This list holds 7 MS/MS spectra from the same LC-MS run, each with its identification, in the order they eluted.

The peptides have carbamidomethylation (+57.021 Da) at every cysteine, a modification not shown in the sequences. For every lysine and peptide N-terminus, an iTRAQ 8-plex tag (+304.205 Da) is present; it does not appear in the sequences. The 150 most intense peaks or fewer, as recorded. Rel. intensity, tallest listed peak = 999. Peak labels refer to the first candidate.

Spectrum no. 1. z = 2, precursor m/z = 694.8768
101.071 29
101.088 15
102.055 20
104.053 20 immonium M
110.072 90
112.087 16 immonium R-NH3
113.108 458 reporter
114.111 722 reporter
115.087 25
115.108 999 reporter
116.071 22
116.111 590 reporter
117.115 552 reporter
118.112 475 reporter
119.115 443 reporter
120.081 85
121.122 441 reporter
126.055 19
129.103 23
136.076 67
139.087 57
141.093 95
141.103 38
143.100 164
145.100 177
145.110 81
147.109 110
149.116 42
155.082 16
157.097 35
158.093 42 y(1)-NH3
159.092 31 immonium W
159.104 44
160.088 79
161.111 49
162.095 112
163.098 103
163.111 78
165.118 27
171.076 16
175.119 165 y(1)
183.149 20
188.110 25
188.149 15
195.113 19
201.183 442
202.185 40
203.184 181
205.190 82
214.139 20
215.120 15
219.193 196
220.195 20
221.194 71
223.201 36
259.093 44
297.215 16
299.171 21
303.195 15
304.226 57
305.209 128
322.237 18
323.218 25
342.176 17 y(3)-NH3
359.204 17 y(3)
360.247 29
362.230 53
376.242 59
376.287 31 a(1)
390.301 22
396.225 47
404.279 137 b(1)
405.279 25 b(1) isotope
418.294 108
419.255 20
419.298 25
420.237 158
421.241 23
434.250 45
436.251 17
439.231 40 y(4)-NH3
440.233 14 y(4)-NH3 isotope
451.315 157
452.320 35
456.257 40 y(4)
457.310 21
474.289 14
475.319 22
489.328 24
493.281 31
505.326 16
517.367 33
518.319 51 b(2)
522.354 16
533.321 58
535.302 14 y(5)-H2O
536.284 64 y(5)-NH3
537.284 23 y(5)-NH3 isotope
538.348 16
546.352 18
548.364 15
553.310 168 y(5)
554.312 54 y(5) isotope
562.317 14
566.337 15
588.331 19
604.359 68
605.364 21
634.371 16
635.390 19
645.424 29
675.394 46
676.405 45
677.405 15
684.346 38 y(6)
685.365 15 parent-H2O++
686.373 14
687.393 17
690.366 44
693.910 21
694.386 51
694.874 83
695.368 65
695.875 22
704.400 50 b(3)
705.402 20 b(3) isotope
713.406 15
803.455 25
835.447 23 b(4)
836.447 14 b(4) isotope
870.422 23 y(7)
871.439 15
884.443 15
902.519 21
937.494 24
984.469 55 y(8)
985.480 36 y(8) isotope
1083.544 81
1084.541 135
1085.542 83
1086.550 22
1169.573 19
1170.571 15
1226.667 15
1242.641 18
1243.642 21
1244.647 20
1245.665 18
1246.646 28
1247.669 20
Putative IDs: {"VNWMPPPSR as its M+1 isotope": 0.99}
Modified residues: only the fixed ones
Monoisotopic mass: 1386.7385 Da
Intensity explained: 52%
Stretches of unproven order: P7-S8

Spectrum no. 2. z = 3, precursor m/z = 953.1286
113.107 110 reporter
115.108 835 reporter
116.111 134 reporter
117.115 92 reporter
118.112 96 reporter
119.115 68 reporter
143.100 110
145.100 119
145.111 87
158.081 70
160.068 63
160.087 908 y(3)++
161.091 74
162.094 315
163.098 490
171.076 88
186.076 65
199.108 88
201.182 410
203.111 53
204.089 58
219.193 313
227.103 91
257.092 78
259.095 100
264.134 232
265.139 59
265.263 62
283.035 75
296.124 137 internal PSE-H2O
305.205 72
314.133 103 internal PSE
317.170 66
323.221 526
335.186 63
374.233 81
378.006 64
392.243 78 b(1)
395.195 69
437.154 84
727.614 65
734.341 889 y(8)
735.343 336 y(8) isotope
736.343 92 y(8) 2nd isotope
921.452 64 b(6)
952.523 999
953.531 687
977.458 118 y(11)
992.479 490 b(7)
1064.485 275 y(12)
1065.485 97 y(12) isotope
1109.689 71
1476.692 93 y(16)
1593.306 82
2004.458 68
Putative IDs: {"SPSEESAPTTSPESVSGSVPSSGSSGR as its M+3 isotope": 0.90}
Modified residues: only the fixed ones
Monoisotopic mass: 2853.3419 Da
Intensity explained: 45%
Stretches of unproven order: P2-S6, P8-S11, P12-V15, G17-V19, P20-S24, S25-R27

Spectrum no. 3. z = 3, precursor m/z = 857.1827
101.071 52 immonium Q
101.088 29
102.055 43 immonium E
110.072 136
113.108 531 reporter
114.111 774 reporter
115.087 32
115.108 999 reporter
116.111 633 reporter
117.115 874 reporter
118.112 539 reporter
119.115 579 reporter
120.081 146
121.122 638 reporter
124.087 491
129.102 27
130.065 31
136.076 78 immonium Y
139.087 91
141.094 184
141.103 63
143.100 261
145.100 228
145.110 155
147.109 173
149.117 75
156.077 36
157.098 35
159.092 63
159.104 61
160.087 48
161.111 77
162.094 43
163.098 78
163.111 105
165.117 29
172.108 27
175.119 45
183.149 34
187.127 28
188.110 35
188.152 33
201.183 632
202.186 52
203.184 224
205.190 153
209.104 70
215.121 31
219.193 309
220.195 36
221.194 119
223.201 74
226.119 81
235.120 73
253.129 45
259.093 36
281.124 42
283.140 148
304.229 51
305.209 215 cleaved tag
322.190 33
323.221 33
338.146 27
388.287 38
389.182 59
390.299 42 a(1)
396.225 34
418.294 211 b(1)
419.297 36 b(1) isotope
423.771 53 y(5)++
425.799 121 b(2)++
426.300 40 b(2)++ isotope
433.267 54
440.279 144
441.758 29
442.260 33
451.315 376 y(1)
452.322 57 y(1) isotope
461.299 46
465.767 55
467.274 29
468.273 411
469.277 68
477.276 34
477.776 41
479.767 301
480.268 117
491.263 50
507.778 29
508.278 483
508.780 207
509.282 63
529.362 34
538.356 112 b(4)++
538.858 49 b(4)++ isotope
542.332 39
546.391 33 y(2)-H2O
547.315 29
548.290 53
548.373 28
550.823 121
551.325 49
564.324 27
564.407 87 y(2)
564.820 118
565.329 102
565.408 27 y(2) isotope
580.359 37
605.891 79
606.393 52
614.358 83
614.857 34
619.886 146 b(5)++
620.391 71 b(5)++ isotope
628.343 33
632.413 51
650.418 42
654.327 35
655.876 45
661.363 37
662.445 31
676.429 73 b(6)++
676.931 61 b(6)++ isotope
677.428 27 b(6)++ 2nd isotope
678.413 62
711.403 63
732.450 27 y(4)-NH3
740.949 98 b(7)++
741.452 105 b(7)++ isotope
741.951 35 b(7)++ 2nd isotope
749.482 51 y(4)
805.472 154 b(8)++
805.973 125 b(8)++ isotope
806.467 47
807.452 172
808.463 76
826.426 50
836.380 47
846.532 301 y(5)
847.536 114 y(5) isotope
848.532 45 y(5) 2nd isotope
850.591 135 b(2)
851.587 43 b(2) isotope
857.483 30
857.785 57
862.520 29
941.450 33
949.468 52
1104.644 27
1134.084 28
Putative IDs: {"LKPQYLEELPGQLK as its M+1 isotope": 0.99}
Modified residues: only the fixed ones
Monoisotopic mass: 2567.5455 Da
Intensity explained: 48%
Stretches of unproven order: P3-Q4, G11-Q12

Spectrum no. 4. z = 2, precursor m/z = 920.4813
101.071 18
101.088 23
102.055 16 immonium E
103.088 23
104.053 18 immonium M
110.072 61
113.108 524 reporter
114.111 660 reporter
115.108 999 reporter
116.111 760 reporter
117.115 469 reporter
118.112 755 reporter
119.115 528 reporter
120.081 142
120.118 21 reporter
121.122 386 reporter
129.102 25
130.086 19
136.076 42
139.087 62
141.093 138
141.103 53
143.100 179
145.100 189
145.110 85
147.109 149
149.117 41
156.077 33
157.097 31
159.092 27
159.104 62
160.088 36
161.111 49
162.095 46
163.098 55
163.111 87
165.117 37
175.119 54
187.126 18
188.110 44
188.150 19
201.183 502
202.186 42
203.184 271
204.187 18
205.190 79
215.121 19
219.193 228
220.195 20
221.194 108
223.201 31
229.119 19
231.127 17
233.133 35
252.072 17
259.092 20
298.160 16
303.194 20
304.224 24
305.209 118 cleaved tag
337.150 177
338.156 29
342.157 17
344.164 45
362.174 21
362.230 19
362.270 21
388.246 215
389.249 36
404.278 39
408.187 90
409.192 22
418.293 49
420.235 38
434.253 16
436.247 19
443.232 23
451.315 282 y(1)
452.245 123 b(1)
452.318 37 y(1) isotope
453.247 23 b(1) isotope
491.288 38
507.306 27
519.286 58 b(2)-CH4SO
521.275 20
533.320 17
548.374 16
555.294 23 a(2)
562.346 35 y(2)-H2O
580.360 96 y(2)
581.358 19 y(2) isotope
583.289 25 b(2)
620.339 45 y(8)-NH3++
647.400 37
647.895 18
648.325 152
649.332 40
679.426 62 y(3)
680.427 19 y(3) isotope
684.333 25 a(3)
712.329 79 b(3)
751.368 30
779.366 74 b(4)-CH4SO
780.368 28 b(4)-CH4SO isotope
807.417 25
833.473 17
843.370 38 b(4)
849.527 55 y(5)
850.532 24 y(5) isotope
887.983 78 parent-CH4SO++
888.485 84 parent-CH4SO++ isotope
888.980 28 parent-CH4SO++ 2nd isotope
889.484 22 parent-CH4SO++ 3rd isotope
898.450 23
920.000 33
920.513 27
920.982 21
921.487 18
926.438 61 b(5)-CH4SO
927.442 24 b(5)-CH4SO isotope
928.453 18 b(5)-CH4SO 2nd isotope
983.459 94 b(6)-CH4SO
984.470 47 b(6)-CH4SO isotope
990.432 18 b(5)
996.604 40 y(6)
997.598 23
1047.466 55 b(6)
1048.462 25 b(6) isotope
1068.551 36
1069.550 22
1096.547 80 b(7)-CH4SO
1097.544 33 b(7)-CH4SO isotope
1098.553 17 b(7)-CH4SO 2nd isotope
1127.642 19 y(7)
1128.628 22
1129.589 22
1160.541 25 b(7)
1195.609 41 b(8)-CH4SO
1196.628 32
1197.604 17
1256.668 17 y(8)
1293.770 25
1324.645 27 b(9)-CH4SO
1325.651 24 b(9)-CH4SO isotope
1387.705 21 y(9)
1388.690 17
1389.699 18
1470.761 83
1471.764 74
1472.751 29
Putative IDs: {"M[Oxidation]MEMFGLVEK as its M+1 isotope": 0.98}
Modified residues: oxidation on M1
Monoisotopic mass: 1837.9602 Da
Intensity explained: 59%
Stretches of unproven order: none

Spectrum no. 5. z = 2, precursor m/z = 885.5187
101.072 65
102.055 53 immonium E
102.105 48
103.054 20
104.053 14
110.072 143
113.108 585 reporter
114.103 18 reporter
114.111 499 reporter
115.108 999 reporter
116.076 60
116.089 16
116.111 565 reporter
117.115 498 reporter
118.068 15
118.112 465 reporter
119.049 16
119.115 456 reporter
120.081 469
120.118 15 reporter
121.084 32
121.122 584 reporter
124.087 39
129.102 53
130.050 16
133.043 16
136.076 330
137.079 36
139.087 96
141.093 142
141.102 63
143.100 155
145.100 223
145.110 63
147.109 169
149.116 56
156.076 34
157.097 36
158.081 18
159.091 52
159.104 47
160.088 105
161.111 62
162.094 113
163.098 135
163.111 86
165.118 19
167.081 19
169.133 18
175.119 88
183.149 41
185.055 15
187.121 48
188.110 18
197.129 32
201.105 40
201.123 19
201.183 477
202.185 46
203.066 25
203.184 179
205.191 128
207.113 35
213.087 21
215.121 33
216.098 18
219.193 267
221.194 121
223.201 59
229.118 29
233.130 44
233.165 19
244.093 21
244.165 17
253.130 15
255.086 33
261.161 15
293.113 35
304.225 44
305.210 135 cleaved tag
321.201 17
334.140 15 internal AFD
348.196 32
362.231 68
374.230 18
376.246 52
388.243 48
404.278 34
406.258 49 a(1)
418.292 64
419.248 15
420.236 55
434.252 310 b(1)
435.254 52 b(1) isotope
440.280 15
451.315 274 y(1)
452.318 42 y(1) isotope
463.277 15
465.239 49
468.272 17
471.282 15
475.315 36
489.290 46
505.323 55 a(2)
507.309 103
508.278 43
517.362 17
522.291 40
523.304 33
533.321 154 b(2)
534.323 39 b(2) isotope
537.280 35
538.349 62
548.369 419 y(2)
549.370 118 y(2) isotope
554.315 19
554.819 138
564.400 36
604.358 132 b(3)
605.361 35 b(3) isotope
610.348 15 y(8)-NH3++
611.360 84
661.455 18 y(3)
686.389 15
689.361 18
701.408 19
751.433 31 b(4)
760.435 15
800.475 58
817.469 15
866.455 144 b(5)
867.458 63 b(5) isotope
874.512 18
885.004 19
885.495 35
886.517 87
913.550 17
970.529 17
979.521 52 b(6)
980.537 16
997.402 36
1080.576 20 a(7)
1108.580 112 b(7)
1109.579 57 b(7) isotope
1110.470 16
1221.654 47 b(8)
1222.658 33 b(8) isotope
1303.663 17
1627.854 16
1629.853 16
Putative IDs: {"EVAFDLEIPK as its M+1 isotope": 0.99}
Modified residues: only the fixed ones
Monoisotopic mass: 1768.0232 Da
Intensity explained: 52%
Stretches of unproven order: none

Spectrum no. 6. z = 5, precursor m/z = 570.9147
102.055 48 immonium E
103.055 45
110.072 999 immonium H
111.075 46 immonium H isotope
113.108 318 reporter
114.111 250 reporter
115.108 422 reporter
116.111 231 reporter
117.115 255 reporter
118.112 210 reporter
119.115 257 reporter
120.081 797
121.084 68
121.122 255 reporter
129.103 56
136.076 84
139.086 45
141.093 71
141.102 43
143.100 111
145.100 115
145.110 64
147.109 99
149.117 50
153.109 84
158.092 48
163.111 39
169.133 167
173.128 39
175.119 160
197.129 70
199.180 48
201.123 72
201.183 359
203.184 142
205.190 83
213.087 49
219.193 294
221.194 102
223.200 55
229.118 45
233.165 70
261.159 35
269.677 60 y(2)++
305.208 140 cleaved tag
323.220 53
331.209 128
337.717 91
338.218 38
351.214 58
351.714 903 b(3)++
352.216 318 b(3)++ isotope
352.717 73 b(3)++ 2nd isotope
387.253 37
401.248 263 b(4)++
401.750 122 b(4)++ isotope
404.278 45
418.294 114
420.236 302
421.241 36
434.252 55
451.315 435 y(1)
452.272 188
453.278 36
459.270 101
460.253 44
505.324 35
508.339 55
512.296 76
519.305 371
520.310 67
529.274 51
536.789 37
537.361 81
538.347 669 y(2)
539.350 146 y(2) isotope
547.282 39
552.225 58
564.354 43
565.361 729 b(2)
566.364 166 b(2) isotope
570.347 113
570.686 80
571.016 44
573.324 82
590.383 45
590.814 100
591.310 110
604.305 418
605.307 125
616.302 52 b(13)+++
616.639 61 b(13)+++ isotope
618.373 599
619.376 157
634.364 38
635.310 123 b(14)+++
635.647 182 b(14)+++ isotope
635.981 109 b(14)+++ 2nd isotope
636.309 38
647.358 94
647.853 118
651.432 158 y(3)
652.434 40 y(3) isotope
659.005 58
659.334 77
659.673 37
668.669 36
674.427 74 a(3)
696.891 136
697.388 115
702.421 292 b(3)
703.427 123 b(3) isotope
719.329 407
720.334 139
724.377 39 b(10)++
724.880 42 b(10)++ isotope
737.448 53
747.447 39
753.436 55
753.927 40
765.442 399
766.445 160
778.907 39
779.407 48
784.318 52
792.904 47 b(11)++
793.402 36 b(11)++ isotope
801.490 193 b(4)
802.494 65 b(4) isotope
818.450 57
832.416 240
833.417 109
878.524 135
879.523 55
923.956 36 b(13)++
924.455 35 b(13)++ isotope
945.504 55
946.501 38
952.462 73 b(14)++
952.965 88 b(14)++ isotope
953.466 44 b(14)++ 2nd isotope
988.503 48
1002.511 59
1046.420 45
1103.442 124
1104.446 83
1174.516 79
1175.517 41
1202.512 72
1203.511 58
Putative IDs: {"FLHVPDTFEGHFDGVPVISK as its M+1 isotope": 0.99}
Modified residues: only the fixed ones
Monoisotopic mass: 2848.5373 Da
Intensity explained: 45%
Stretches of unproven order: F1-L2, P5-G10, F12-D13, V15-V17

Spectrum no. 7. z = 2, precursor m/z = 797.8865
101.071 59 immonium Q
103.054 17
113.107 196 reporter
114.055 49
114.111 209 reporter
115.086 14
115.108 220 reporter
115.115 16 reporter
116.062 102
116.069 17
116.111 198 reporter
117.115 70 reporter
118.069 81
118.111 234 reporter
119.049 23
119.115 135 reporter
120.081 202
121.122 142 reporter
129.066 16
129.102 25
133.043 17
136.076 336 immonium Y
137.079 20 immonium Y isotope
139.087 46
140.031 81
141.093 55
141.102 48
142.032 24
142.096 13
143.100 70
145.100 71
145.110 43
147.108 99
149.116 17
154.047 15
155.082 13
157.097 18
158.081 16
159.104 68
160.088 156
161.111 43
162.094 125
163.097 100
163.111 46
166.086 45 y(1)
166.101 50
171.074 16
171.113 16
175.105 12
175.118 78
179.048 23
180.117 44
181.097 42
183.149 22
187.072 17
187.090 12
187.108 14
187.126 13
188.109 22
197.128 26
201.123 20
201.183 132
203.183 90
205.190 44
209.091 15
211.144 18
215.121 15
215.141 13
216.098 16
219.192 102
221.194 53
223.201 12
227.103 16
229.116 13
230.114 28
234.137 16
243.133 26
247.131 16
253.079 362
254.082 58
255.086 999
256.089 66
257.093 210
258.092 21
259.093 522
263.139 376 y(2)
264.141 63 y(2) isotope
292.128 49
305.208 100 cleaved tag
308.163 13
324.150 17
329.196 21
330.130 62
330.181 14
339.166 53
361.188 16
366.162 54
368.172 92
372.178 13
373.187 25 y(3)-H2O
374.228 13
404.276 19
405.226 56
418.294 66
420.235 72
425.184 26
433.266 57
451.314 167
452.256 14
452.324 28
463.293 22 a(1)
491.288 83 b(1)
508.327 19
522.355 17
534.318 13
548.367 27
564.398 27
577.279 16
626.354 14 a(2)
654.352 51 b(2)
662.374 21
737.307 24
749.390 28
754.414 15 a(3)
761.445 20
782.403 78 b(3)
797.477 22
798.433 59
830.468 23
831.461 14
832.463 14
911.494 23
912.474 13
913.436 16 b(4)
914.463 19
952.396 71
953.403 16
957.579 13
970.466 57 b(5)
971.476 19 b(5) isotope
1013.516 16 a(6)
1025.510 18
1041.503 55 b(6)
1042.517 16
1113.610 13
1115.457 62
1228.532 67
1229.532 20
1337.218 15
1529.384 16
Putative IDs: {"WYQMGAYQPF": 0.85}
Modified residues: only the fixed ones
Monoisotopic mass: 1593.7593 Da
Intensity explained: 30%
Stretches of unproven order: Y7-Q8

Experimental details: The material is from Homo sapiens. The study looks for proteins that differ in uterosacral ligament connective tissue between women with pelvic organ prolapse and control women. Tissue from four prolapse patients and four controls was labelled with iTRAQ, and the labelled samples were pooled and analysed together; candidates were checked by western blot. Recorded for this sample: material: uterosacral ligament connective tissue. The peptides come from proteins digested with trypsin. Measurements were performed with Q Exactive as the instrument.